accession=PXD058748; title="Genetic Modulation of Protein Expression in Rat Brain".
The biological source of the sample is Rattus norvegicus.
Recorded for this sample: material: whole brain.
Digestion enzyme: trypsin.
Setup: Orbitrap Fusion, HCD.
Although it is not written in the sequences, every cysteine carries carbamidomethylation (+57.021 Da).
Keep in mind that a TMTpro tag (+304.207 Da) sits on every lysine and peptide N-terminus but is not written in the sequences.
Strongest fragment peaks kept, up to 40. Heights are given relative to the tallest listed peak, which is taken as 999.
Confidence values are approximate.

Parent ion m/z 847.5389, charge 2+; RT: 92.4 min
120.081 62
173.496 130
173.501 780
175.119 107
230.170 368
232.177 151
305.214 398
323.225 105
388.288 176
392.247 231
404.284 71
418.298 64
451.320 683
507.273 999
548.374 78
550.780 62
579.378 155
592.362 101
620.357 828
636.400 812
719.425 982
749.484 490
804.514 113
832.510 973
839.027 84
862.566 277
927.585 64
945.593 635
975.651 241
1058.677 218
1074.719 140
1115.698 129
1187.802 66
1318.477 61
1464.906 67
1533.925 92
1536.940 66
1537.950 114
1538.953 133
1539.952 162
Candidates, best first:
1. SDIVLLLGQK (0.99)
Mods: only the fixed ones
Elemental formula: C65[13C]14H138N14[15N]4O21
Bonds covered: 9 of 9
Assigned peaks: 507.273 = b2 | 719.425 = b4 | 832.510 = b5 | 620.357 = b3 | 636.400 = y3 | 451.320 = y1 | 945.593 = b6 | 749.484 = y4 | 305.214 = cleaved tag | 862.566 = y5 | 975.651 = y6 | 392.247 = b1 | 1058.677 = b7 | 579.378 = y2 | 1074.719 = y7 | 1115.698 = b8 | 804.514 = a5 | 592.362 = a3 | 839.027 = precursor-NH3^2 | 1187.802 = y8 | 927.585 = b6-H2O